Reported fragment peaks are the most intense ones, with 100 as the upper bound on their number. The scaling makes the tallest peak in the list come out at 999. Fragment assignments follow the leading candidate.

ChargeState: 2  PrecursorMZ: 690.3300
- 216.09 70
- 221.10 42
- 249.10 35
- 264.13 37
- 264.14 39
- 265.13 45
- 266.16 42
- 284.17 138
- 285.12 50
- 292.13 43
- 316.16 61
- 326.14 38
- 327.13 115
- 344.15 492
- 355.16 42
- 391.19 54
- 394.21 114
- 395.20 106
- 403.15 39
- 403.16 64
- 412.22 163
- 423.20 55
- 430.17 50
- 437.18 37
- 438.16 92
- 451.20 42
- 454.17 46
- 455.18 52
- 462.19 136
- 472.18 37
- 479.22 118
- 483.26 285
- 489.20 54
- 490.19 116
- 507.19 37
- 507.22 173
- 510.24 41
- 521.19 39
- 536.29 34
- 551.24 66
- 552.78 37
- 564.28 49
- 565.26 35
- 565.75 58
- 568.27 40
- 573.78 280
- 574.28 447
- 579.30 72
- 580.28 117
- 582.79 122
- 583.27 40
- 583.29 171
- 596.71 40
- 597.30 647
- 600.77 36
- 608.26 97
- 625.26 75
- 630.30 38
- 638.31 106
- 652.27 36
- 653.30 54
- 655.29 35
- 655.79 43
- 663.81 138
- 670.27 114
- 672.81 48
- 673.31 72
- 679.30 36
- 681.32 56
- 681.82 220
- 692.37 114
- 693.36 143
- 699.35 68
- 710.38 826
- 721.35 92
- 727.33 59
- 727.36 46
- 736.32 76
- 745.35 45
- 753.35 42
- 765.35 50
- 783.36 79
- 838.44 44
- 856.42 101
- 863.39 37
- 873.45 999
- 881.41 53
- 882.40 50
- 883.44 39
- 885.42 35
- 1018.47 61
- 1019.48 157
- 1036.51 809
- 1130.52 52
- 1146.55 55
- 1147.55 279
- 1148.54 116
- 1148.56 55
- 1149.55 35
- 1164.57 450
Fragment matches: 216.09: b2; 264.13: int(QY-CO); 266.16: y2-H2O; 284.17: y2; 292.13: int(QY); 316.16: a3; 326.14: b3-H2O; 327.13: b3-NH3; 344.15: b3; 391.19: int(YLN); 395.20: y3-NH3; 412.22: y3; 451.20: int(NAQH); 479.22: a4; 483.26: y4; 489.20: b4-H2O; 490.19: b4-NH3; 507.22: b4; 568.27: int(QYYL); 574.28: y9-NH3++; 580.28: y5-NH3; 582.79: y9++; 583.29: y9++ M+1; 597.30: y5; 638.31: y10-NH3++; 652.27: b5-H2O; 670.27: b5; 681.32: p-H2O++; 681.82: p-NH3++; 693.36: y6-NH3; 710.38: y6; 765.35: b6-H2O; 783.36: b6; 856.42: y7-NH3; 873.45: y7; 1019.48: y8-NH3; 1036.51: y8; 1147.55: y9-NH3; 1164.57: y9
Proposed peptide: SQQYYLNAQHK (prob. 99%)
PTMs: none
Elemental formula: C61H90N18O19
Monoisotopic mass: 1378.6630 Da
Mass error: -12.7 ppm
Bonds covered: 8 of 10
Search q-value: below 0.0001

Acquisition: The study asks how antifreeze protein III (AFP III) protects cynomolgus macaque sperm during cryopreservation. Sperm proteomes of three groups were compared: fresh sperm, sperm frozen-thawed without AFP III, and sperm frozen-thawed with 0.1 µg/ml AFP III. Sample details: organism: Macaca fascicularis; material: sperm. The enzyme used for digestion was trypsin. Acquisition was done on timsTOF Pro.